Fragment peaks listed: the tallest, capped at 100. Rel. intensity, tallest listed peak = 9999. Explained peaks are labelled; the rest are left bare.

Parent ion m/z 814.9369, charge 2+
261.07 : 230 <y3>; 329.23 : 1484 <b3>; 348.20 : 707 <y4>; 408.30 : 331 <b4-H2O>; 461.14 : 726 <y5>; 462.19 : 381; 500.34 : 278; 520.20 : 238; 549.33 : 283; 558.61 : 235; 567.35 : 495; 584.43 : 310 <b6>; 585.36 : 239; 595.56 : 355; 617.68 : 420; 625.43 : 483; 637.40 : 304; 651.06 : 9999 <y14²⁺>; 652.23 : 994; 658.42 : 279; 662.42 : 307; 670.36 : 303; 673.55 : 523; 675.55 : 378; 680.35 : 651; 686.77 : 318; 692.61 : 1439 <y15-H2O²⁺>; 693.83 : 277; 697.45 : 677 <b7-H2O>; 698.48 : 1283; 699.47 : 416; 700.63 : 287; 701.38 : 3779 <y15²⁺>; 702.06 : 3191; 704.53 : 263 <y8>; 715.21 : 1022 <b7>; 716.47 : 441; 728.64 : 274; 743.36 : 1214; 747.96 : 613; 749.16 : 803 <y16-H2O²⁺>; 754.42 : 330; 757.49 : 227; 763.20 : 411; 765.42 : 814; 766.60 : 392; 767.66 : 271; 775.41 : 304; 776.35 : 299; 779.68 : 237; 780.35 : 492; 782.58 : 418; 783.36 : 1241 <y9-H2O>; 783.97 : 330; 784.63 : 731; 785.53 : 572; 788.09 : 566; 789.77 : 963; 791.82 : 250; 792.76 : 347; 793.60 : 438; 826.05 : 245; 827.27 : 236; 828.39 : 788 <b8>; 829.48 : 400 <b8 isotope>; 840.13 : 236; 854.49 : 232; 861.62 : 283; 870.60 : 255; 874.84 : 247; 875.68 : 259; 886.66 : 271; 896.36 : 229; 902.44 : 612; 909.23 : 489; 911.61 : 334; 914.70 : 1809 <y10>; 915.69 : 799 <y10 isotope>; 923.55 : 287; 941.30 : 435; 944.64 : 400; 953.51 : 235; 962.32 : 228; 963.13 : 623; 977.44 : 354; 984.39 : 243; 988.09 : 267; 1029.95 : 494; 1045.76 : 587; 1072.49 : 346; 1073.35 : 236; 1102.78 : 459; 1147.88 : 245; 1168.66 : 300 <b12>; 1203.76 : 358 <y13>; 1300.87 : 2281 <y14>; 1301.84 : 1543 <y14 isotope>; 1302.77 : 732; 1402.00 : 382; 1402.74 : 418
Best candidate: [+57.0215]-GLTPTGMLPSGVLSGGK
Match confidence: good
Alternatives: none
Theoretical neutral mass: 1627.8603 Da
Mass error: -0.7 ppm
Matched intensity: 47%
Bonds covered: 10 of 16
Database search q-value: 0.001
Species: Homo sapiens
Measured neutral mass: 1627.859 Da
Residues whose order the peaks leave open: G1-L2, T5-G6, S10-V12, G15-K17

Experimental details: The sample was obtained from Homo sapiens. The sample was digested using trypsin. Data were collected with CID fragmentation on LTQ Orbitrap Elite. Fragments were measured at unit resolution, so match them within 0.5 m/z.